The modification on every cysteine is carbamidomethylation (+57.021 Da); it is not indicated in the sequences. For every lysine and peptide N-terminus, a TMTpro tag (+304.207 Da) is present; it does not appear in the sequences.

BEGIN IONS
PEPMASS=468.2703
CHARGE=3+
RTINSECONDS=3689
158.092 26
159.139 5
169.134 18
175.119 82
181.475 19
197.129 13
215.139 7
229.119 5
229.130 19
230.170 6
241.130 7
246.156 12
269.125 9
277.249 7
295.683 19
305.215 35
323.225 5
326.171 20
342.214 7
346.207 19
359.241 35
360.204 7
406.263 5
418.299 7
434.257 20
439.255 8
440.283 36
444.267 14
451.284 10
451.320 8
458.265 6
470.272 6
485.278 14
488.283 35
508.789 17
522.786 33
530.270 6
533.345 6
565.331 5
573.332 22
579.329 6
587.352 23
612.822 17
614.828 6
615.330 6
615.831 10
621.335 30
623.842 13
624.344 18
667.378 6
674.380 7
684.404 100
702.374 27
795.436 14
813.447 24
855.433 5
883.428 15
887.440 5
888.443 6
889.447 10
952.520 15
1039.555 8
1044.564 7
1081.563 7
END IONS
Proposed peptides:
1. EREPVELAR (confidence 0.99)
Formula: C54[13C]7H104N16[15N]2O19 | Monoisotopic mass: 1401.7901 Da | Share of listed intensity explained: 65% | Bond coverage: 8 of 8 | Precursor neutral mass: 1401.789 Da
Assignments:
  158.092 y1-17
  169.134 int PV-28
  175.119 y1
  197.129 int PV
  229.119 int VE
  229.130 y2-17
  246.156 y2
  295.683 b2^2
  305.215 intact tag
  326.171 int EPV
  342.214 y3-17
  359.241 y3
  360.204 b3^2
  406.263 a1
  434.257 b1
  439.255 int PVEL
  458.265 b5^2
  470.272 y4-18
  485.278 y8^2
  488.283 y4
  522.786 b6^2
  573.332 b2-17
  579.329 b7^2
  587.352 y5
  667.378 y6-17
  684.404 y6
  702.374 b3-17
  795.436 y7-18
  813.447 y7
  952.520 y8-17
  1044.564 b6

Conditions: The study covers Homo sapiens and Mus musculus. Digested with trypsin. Data were collected with HCD fragmentation on Orbitrap Eclipse.